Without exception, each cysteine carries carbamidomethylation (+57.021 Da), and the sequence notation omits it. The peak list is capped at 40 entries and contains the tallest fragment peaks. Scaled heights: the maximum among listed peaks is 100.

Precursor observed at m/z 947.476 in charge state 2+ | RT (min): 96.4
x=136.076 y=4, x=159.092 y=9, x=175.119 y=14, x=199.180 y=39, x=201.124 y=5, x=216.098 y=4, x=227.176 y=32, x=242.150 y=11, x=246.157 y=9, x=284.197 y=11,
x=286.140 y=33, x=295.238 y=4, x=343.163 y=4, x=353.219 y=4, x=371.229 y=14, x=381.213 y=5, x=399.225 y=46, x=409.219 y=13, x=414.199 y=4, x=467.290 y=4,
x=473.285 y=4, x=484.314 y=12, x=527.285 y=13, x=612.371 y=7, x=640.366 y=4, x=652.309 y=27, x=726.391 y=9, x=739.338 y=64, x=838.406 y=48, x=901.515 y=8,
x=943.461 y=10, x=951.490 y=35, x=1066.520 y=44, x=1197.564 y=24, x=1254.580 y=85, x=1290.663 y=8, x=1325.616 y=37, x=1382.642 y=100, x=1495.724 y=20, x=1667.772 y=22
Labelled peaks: y14 at 1382.64 | y12 at 1254.58 | y7 at 739.34 | y8 at 838.41 | b4 at 399.23 | y10 at 1066.52 | a2 at 199.18 | y13 at 1325.62 | y9 at 951.49 | int. LGD at 286.14 | b2 at 227.18 | y6 at 652.31 | y11 at 1197.56 | y17 at 1667.77 | y15 at 1495.72 | y1 at 175.12 | a4 at 371.23 | y3 at 409.22 | b3 at 284.20 | int. LGA at 242.15 | b10 at 943.46 | y2 at 246.16 | a7 at 612.37 | b4-H2O at 381.21 | int. GDLG at 343.16 | b7 at 640.37 | imm. Y at 136.08
Best candidate: LLGDLGAGMDIVSGGEYAR - confident
Monoisotopic mass: 1892.9302 Da
From protein: Diaminopimelate decarboxylase (lysA, A1B3L8)
Protein positions: 70-88
Organism: Paracoccus denitrificans
Stretches of unproven order: G14-E16

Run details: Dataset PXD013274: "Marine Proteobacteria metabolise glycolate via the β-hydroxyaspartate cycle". Taxon: Paracoccus denitrificans PD1222. Experimental condition: strain: PD1222; material: cells; time: mid-exponential phase; extract: SDS lysate, tryptic peptides (SP3). Peptides were produced with trypsin as the protease. Spectrometer: Q Exactive.